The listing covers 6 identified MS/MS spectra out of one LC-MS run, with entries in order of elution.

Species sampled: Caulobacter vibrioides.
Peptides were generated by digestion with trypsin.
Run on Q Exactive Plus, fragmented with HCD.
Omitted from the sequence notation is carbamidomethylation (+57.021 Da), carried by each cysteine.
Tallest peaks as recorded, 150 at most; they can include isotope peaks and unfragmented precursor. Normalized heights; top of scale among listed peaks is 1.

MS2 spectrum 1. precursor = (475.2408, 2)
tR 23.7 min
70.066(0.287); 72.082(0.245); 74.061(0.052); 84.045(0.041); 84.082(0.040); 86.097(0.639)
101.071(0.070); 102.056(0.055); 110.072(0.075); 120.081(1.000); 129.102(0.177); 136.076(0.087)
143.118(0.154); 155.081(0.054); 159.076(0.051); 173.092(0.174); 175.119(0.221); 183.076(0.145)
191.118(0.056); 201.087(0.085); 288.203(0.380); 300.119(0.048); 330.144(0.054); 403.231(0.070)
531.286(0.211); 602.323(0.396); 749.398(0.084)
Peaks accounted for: 175.12 is y1, 288.20 is y2, 403.23 is y3, 531.29 is y4, 602.32 is y5, 749.40 is y6, 201.09 is b2, 183.08 is b2-H2O, 330.14 is b3-H2O, 102.06 is a1, 173.09 is a2, 84.05 is Imm-E-H2O, 86.10 is Imm-L/I, 101.07 is Imm-Q, 120.08 is Imm-F
Best match: EAFAQDLR
Match probability: 99%
Other possibilities: n/a
Mods: none
Calculated mass: 948.4665 Da
Error: +0.6 ppm
Share of listed intensity explained: 73%
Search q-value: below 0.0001

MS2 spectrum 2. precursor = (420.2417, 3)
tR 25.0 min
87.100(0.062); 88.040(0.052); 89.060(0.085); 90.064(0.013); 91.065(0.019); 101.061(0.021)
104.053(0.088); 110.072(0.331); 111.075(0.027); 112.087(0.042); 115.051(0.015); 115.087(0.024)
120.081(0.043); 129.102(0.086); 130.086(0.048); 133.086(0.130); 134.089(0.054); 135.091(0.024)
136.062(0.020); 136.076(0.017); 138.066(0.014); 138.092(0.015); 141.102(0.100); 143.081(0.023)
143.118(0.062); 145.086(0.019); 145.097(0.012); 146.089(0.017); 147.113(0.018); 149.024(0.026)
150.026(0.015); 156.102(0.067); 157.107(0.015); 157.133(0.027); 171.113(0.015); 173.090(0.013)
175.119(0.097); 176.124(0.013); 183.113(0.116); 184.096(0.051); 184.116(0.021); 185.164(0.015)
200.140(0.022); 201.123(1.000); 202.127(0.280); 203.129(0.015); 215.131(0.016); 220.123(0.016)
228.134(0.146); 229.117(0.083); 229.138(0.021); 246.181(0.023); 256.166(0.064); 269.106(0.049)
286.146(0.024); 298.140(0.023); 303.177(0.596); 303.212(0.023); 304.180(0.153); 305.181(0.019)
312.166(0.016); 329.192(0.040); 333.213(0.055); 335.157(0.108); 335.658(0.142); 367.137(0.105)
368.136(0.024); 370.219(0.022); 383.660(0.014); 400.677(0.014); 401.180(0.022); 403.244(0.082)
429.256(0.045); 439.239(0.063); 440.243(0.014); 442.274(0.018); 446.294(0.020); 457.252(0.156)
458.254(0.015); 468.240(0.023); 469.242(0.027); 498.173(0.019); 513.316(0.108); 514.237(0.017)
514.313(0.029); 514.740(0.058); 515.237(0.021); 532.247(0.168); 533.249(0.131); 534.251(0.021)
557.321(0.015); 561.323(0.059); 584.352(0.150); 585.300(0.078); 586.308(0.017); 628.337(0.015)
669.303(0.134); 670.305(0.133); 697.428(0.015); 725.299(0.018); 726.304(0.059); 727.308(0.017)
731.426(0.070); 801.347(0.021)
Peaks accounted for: 147.11 is y1, 246.18 is y2, 333.21 is y3, 446.29 is y4, 561.32 is y5, 731.43 is y7, 370.22 is b3, 457.25 is b4, 585.30 is b6, 129.10 is y1-H2O, 130.09 is y1-NH3, 329.19 is y6-NH3^2, 120.08 is b2-NH3^2, 439.24 is b4-H2O, 220.12 is b4-H2O^2, 429.26 is a4, 88.04 is Imm-D, 112.09 is Imm-R-NH3, 440.24 is b4-H2O M+1, 458.25 is b4 M+1, 586.31 is b6 M+1
Best match: RVNSAGLDLSVK
Match probability: 90%
Other possibilities: n/a
Mods: none
Calculated mass: 1257.7041 Da
Error: -0.7 ppm
Share of listed intensity explained: 14%
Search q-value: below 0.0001

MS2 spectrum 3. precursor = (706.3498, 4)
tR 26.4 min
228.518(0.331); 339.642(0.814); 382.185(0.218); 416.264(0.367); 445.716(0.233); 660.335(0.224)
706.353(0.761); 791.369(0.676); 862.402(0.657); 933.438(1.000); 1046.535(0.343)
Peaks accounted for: 416.26 is y4, 660.34 is y6, 862.40 is y8, 933.44 is y9, 1046.54 is y10, 339.64 is b7^2, 791.37 is b8, 445.72 is b9^2, 706.35 is p^4
Best match: HM[Oxidation]GHAGAIVSGGKGGAEDKIAAMEDAGIR
Match probability: 90%
Other possibilities: n/a
Mods: oxidation on M2
Calculated mass: 2821.3599 Da
Error: +3.6 ppm
Share of listed intensity explained: 90%
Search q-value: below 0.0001

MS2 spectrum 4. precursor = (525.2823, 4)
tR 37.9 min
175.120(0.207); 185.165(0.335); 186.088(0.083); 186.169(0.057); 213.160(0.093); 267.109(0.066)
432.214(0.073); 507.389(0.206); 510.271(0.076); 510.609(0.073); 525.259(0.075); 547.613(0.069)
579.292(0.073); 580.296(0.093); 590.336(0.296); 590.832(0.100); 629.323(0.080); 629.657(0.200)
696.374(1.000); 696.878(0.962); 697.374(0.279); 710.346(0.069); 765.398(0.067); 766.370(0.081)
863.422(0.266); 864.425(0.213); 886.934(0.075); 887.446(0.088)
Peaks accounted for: 175.12 is y1, 590.34 is y10^2, 696.37 is y12^2, 510.27 is y13^3, 886.93 is y15^2, 629.32 is y16^3, 213.16 is b2, 185.17 is a2, 267.11 is internal-EH, 186.17 is a2 M+1, 510.61 is y13^3 M+1, 696.88 is y12^2 M+1, 697.37 is y12^2 M+2
Best match: VLIDEHPDAYYVRPALAR
Match probability: 90%
Other possibilities: n/a
Mods: none
Calculated mass: 2097.1007 Da
Error: -0.3 ppm
Share of listed intensity explained: 67%
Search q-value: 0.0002

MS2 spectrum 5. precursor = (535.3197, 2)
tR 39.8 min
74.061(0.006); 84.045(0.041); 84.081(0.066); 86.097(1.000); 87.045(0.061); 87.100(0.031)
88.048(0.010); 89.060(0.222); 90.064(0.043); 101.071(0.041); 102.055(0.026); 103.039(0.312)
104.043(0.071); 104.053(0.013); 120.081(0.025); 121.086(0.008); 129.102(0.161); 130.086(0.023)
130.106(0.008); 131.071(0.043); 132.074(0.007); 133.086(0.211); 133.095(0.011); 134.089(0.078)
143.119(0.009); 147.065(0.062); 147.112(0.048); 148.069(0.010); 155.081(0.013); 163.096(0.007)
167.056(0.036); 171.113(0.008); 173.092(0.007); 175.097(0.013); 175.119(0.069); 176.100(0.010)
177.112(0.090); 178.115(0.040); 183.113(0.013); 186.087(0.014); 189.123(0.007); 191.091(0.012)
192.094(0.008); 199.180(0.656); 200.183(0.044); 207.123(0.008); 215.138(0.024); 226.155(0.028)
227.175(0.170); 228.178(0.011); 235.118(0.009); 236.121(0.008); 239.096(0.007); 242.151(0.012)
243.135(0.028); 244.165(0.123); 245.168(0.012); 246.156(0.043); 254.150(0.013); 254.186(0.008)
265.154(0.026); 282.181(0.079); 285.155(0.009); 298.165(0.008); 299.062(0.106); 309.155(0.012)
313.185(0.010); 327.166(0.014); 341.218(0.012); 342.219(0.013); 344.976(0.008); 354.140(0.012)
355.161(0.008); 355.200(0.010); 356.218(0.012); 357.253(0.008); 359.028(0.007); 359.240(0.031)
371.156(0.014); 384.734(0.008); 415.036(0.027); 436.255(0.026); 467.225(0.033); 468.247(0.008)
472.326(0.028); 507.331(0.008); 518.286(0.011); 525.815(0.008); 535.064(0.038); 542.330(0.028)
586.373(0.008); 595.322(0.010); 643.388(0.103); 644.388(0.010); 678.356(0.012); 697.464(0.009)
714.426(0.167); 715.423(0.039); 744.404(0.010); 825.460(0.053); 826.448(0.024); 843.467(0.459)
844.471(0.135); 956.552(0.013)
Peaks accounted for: 175.12 is y1, 246.16 is y2, 359.24 is y3, 472.33 is y4, 586.37 is y5, 643.39 is y6, 714.43 is y7, 843.47 is y8, 956.55 is y9, 227.18 is b2, 356.22 is b3, 825.46 is y8-H2O, 826.45 is y8-NH3, 199.18 is a2, 215.14 is internal-IE-CO, 243.14 is internal-IE, 285.16 is internal-GNL, 341.22 is internal-NLL, 84.05 is Imm-E-H2O, 86.10 is Imm-L/I, 102.06 is Imm-E, 87.10 is Imm-L/I M+1, 200.18 is a2 M+1, 228.18 is b2 M+1, 644.39 is y6 M+1, 715.42 is y7 M+1, 844.47 is y8 M+1
Best match: LIEAGNLLAR
Match probability: 99%
Other possibilities: n/a
Mods: none
Calculated mass: 1068.6291 Da
Error: -4.0 ppm
Share of listed intensity explained: 55%
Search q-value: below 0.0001

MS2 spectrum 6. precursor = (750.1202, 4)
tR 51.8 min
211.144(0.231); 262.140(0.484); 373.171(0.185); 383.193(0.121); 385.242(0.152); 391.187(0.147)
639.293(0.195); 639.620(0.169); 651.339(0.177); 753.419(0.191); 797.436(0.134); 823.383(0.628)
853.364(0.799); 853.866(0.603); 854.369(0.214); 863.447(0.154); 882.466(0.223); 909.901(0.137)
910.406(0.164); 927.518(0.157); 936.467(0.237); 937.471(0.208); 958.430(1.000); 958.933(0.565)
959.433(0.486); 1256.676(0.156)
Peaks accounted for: 262.14 is y2, 391.19 is y3, 651.34 is y5, 823.38 is y7, 936.47 is y8, 853.36 is y15^2, 909.90 is y16^2, 958.43 is y17^2, 639.29 is y17^3, 797.44 is b15^2, 373.17 is y3-H2O, 211.14 is internal-PI, 383.19 is internal-PIGD, 853.87 is y15^2 M+1, 854.37 is y15^2 M+2, 910.41 is y16^2 M+1, 937.47 is y8 M+1, 958.93 is y17^2 M+1, 959.43 is y17^2 M+2
Best match: IAKEPISLETPIGDEEDSHLGDFIEDK
Match probability: 90%
Other possibilities: n/a
Mods: none
Calculated mass: 2996.4502 Da
Error: +0.5 ppm
Share of listed intensity explained: 85%
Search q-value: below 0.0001